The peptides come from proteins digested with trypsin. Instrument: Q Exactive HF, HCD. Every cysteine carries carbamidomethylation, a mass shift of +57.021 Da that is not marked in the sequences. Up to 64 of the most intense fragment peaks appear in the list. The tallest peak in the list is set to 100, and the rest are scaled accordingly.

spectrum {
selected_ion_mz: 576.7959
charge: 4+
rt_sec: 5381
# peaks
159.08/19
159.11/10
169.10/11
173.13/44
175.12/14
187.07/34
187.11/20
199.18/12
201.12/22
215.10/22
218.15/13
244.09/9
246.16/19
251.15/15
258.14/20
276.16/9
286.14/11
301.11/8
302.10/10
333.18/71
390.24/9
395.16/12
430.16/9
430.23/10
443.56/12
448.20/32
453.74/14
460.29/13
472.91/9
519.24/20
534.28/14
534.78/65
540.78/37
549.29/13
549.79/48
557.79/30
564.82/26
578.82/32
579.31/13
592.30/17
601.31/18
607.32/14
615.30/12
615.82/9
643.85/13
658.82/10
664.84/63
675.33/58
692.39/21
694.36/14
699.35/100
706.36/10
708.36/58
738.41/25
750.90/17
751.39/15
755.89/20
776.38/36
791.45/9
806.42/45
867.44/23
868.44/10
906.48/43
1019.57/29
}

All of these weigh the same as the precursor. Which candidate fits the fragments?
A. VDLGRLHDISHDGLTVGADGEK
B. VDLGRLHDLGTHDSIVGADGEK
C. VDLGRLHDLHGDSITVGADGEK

The answer is C. Matched b and y ions: 12 for A, 10 for B and 16 for C.

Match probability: 99%
Peak labels:
* 159.08 = internal AD-CO
* 173.13 = internal SI-CO
* 187.07 = internal AD
* 187.11 = a2
* 201.12 = internal SI
* 215.10 = b2
* 244.09 = internal GAD
* 251.15 = internal LH
* 258.14 = y2-H2O
* 276.16 = y2
* 286.14 = internal DLG
* 301.11 = internal GADG
* 302.10 = internal DGE
* 333.18 = y3
* 443.56 = b12^3+
* 448.20 = y4
* 453.74 = b8^2+
* 519.24 = y5
* 578.82 = b10^2+
* 607.32 = b11^2+
* 664.84 = b12^2+
* 675.33 = y7
* 699.35 = b13-H2O^2+
* 708.36 = b13^2+
* 755.89 = b14-H2O^2+
* 776.38 = y8
* 791.45 = b7
* 806.42 = b15-H2O^2+
* 906.48 = b8
* 1019.57 = b9